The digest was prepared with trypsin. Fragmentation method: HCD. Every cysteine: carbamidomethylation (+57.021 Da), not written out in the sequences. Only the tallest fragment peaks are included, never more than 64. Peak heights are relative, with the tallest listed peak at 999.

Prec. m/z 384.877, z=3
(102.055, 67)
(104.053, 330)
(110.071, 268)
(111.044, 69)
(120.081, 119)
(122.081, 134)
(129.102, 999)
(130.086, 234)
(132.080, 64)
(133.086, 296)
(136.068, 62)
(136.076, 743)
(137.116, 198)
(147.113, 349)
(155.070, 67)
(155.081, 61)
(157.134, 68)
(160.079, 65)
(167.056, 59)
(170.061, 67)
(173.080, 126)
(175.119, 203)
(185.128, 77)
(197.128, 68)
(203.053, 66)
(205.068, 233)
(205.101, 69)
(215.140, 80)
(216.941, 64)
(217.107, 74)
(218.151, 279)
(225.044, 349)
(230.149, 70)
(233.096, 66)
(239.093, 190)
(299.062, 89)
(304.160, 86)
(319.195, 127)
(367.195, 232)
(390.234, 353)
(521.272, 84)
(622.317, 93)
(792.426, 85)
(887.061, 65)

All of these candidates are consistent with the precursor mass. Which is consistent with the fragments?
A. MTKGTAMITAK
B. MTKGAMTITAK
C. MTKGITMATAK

C.

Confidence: confident
Ion assignments:
- 129.102: y1-H2O+
- 390.234: y4+
- 147.113: y1+
- 104.053: imm M
- 218.151: y2+
- 130.086: y1-NH3+
- 319.195: y3+
- 622.317: y6+
- 792.426: y8+
- 521.272: y5+
- 205.101: a2+
- 233.096: b2+